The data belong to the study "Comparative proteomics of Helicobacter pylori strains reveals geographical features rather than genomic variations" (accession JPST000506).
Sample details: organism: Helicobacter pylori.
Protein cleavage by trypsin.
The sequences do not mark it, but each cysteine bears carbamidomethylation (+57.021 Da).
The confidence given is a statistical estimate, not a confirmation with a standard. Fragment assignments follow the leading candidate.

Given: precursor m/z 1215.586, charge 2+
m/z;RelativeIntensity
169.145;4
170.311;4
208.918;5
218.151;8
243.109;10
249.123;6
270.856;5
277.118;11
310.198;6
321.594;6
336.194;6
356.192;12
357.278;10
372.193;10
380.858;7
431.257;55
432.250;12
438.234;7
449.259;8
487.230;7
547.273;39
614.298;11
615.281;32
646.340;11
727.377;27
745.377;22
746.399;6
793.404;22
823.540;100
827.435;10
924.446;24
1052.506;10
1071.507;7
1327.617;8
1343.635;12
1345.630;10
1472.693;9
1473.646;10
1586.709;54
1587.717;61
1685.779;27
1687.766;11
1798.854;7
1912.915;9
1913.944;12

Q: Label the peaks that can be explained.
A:
218.151,y_2
432.250,y_4
547.273,y_5
646.340,y_6
793.404,y_7
924.446,y_8
1052.506,y_9
1343.635,y_11
1472.693,y_12
1586.709,y_13
1685.779,y_14
1798.854,y_15
1912.915,y_16
277.118,b_2
745.377,b_6
372.193,b_3-18
614.298,b_5-18
615.281,b_5-17
727.377,b_6-18
827.435,b_7-17
249.123,a_2
243.109,internal QN
356.192,internal LQN
1587.717,y_13 M+1

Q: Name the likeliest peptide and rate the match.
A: EFLQNLVNEQYQMFVDDVAK - secure, 99%

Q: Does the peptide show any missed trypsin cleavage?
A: None.